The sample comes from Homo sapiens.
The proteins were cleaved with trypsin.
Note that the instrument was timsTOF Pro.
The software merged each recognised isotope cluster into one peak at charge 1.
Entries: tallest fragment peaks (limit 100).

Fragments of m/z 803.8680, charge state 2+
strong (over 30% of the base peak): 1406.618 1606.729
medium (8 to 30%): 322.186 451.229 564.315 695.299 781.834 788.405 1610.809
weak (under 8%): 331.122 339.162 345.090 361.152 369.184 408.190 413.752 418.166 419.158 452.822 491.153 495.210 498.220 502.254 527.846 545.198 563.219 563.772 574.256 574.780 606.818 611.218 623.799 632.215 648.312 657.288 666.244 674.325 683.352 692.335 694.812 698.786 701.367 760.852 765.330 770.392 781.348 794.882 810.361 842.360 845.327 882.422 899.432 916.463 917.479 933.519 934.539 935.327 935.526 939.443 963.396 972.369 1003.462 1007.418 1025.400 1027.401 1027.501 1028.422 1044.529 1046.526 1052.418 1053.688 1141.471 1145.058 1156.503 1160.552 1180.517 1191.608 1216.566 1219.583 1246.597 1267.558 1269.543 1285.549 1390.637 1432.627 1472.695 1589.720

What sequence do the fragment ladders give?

The uncharged mass of the precursor at m/z 803.8680 (2+) is 1605.721 Da.

y-ion ladder, read starting at the C-terminus, from H2O plus a proton (19.018):
y2 322.186: +303.168 = a gap that could be F + R
y3 451.229: +129.043 = E
y4 564.315: +113.086 = L/I
y5 701.367: +137.052 = H
y6 788.405: +87.038 = S
y7 916.463: +128.058 = Q
y8 1044.529: +128.066 = Q
y10 1246.597: +202.068 = a gap that could be A + M, or D + S
y11 1406.618: +160.021 = C(+57.02)
What is left from the last y ion to MH+: 200.11 = a gap that could be L/I + S, or T + V

The b-ion series, read from the N-terminus, with a start of 1.007 (one proton):
b? 361.152: +360.145 = an unassigned stretch
b? 563.219: +202.067 = a gap that could be A + M, or D + S
b? 1156.503: +593.284 = an unassigned stretch
b? 1285.549: +129.046 = E
b? 1432.627: +147.078 = F
MH+ - H2O - last b ion: 156.09 = R

Result: <gap 200.11>C(+57.02)<gap 202.067>QQSHLEFR, incomplete where a mass is shown. L is written for L/I.

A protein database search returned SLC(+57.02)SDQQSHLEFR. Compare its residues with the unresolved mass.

200.11 = SL (calculated 200.116)
202.067 = SD (calculated 202.059)
The whole peptide comes to 1605.721 Da, against 1605.721 measured.

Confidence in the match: almost certain
Peak annotations:
322.186	y2
331.122	SDQ internal
361.152	b3
451.229	y3
491.153	C(+57.02)SDQ internal
545.198	b5-H2O
563.219	b5
564.315	y4
623.799	y10²⁺
683.352	y5-H2O
694.812	y11-H2O²⁺
695.299	y11-NH3²⁺
701.367	y5
770.392	y6-H2O
788.405	y6
899.432	y7-NH3
916.463	y7
1025.400	b9-H2O
1027.501	y8-NH3
1044.529	y8
1156.503	b10
1246.597	y10
1267.558	b11-H2O
1285.549	b11
1406.618	y11
1432.627	b12
1606.729	prec